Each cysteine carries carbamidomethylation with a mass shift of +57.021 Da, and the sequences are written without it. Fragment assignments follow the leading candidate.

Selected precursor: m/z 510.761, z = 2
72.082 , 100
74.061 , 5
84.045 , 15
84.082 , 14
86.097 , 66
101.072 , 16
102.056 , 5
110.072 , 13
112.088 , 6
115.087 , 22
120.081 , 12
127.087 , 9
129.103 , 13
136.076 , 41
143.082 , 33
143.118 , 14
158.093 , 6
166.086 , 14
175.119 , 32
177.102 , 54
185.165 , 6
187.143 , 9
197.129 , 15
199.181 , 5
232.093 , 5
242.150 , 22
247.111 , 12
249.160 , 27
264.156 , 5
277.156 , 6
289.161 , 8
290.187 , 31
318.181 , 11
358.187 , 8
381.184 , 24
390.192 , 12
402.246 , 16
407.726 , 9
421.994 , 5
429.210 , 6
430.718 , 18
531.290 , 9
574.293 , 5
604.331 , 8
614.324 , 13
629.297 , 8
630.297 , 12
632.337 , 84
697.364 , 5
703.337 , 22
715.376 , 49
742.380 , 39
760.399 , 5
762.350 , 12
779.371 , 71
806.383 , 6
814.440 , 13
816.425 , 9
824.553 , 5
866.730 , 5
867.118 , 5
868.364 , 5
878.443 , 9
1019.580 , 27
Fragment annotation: [(72.082, "immonium V"), (632.337, "y5"), (779.371, "y6"), (86.097, "immonium L/I"), (715.376, "y6-CH4SO"), (143.082, "b2"), (175.119, "y1"), (381.184, "y6-H2O++"), (115.087, "a2"), (242.150, "b3"), (430.718, "y7-H2O++"), (402.246, "y3"), (84.045, "immonium E-H2O"), (814.440, "y7-CH4SO"), (614.324, "y5-H2O"), (247.111, "internal-VM[Oxidation]"), (390.192, "y6++"), (762.350, "y6-NH3"), (531.290, "y4"), (878.443, "y7"), (289.161, "y2"), (112.088, "immonium R-NH3"), (158.093, "y1-NH3"), (102.056, "immonium E"), (74.061, "immonium T")]
Possible peptides:
1. AAVM[Oxidation]TELNR, near certain
Formula: C41H73N13O15S
Theoretical neutral mass: 1019.5070 Da
Intensity explained: 56%
Bond coverage: 7 of 8
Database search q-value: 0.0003
Source protein: Di/tripeptide transport system permease protein DppC (dppC, A0A0H2ZFV0)
Protein positions: 183-191
Protein's organism: Pseudomonas aeruginosa

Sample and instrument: Derived from Pseudomonas aeruginosa BWHPSA046. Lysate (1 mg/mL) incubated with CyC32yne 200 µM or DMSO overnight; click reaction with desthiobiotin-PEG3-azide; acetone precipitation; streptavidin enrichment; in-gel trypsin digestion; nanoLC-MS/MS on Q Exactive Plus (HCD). Sample details: strain: PAO1; material: total cell lysate; extract: streptavidin enrichment of desthiobiotin-clicked proteins. The peptides come from proteins digested with trypsin. Acquired on Q Exactive Plus. Note that fragments of known charge are reported as if singly charged.